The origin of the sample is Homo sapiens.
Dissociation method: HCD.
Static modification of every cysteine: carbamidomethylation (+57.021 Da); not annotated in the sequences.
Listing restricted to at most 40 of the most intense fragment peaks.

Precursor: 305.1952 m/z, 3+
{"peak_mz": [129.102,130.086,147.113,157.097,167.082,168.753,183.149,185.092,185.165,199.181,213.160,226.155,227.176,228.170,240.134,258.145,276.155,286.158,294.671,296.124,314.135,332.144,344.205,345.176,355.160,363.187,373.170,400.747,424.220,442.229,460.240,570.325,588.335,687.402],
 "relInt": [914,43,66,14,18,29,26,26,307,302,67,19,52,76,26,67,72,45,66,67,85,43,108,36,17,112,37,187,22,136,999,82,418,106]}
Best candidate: LLVKPSEK
Reliability: confident, 99%
Calculated mass: 912.5644 Da; Error: -0.7 ppm; Bonds covered: 7 of 7; From protein: Platelet glycoprotein 4 (CD36, P16671); Protein positions: 391-398; Organism: Homo sapiens; Neutral mass: 912.564 Da
Identified fragments:
y1-H2O	129.102
y1-NH3	130.086
y1	147.113
internal-PS-CO	157.097
internal-PS-H2O	167.082
internal-PS	185.092
internal-LV-CO	185.165
a2	199.181
internal-LV	213.160
internal-KP	226.155
b2	227.176
internal-VK	228.170
y2-H2O	258.145
y2	276.155
y5-NH3++	286.158
y5++	294.671
internal-PSE-H2O	296.124
internal-PSE	314.135
y6++	344.205
y3-H2O	345.176
y3	363.187
y7++	400.747
y4-H2O	442.229
y4	460.240
y5-H2O	570.325
y5	588.335
y6	687.402